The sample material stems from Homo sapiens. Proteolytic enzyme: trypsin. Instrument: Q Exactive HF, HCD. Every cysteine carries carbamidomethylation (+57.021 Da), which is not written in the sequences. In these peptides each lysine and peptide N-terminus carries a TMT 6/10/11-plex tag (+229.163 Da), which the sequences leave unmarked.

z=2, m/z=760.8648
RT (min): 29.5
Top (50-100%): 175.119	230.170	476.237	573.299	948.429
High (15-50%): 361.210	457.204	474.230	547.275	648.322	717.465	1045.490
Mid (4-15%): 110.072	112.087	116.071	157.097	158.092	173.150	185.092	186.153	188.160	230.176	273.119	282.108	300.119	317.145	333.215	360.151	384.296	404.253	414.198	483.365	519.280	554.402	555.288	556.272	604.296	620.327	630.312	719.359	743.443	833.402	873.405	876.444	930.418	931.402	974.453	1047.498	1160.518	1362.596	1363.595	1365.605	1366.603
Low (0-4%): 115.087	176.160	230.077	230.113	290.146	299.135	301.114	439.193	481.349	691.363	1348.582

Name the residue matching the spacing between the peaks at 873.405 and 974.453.
Gap of 101.048 observed, consistent with residue mass 101.048 for threonine (T).

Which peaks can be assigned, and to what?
[(112.087, "R-NH3 immonium"), (157.097, "int. PS-CO"), (158.092, "y1-NH3"), (175.119, "y1"), (185.092, "int. PS"), (230.077, "int. ND"), (230.170, "whole tag"), (273.119, "y2-NH3"), (282.108, "int. PSD-H2O"), (290.146, "y2"), (300.119, "int. PSD"), (301.114, "int. AND"), (333.215, "a1"), (360.151, "y3-NH3"), (361.210, "b1"), (457.204, "y4-NH3"), (474.230, "y4"), (476.237, "b2"), (519.280, "a3"), (547.275, "b3"), (555.288, "y5-H2O"), (556.272, "y5-NH3"), (573.299, "y5"), (620.327, "a4"), (630.312, "b4-H2O"), (648.322, "b4"), (691.363, "a5"), (719.359, "b5"), (833.402, "b6"), (873.405, "y8"), (930.418, "b7-H2O"), (931.402, "b7-NH3"), (948.429, "b7"), (974.453, "y9"), (1045.490, "y10"), (1047.498, "b8"), (1160.518, "y11")]

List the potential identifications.
MDATANDVPSDR (very strong, 99%)

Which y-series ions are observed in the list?
y1, y2, y4, y5, y8, y9, y10 and y11.

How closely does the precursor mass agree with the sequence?
+0.7 ppm, based on a calculated m/z of 760.8643.

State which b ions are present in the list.
b1, b2, b3, b4, b5, b6, b7 and b8.

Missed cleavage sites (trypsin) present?
Count: 0.